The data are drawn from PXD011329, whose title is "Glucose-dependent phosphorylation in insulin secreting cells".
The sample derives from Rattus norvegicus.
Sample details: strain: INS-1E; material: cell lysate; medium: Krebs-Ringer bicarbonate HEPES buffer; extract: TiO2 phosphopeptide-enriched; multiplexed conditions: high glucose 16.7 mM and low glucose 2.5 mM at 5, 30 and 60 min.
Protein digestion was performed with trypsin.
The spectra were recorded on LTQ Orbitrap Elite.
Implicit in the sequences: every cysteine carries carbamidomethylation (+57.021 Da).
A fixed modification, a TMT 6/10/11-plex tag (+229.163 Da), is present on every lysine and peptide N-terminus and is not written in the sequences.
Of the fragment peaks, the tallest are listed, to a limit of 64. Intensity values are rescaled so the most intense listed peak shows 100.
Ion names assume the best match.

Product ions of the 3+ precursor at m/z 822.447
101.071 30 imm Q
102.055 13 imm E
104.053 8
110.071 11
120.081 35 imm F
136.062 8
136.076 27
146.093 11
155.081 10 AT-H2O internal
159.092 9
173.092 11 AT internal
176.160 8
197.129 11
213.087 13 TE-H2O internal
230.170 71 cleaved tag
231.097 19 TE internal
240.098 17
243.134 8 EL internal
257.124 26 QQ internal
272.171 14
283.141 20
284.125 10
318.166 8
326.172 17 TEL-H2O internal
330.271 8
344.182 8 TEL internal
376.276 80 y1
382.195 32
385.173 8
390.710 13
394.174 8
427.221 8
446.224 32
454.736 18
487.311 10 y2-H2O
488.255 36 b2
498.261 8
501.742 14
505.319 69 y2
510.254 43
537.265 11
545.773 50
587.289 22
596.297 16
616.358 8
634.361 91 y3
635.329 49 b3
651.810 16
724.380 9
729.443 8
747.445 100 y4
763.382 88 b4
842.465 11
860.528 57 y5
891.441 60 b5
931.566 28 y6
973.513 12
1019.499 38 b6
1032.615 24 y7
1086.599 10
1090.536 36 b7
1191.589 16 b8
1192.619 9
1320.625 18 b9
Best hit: EEFQQQATELTAIIEEK
Assignment confidence: confident
Runners-up: nothing close
Calculated mass: 2464.3103 Da
Intensity explained: 67%
Bond coverage: 15 of 16
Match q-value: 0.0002
From protein: Golgin subfamily A member 1 (Golga1, A6JEW1)
Protein's organism: Rattus norvegicus
Precursor neutral mass: 2464.319 Da